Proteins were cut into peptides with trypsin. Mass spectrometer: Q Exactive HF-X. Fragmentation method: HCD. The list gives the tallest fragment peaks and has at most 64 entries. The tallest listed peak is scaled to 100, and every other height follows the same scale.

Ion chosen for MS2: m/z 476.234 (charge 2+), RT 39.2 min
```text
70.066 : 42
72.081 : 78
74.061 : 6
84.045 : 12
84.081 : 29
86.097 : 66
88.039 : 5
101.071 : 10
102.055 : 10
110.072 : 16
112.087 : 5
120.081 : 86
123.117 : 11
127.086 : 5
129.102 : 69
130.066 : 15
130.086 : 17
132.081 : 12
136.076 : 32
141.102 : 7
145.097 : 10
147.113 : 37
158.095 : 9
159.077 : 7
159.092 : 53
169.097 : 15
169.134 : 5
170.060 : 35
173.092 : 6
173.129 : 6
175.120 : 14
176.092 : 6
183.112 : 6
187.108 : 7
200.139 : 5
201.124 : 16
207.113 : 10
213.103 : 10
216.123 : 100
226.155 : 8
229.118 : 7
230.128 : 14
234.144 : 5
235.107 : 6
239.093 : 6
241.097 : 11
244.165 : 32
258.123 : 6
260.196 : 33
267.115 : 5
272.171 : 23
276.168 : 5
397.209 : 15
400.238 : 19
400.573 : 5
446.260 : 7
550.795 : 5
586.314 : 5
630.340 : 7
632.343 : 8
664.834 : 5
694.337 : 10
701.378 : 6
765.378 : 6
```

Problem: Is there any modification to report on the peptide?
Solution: Yes, record oxidation on M4.

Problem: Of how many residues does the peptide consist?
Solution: 8 residues in total.

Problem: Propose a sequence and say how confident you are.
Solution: WATM(ox)ADLK (99%)

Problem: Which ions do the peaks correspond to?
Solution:
| m/z | ion |
|---|---|
| 74.06 | Imm-T |
| 84.08 | Imm-K-NH3 |
| 86.10 | Imm-L/I |
| 88.04 | Imm-D |
| 129.10 | y1-H2O+ |
| 130.09 | y1-NH3+ |
| 147.11 | y1+ |
| 159.09 | Imm-W |
| 230.13 | a2+ |
| 258.12 | b2+ |
| 260.20 | y2+ |
| 446.26 | y4+ |
| 630.34 | y6-CH4SO+ |
| 694.34 | y6+ |
| 701.38 | y7-CH4SO+ |
| 765.38 | y7+ |

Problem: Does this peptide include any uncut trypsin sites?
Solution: No missed cleavages.

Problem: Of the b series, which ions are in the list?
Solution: b2.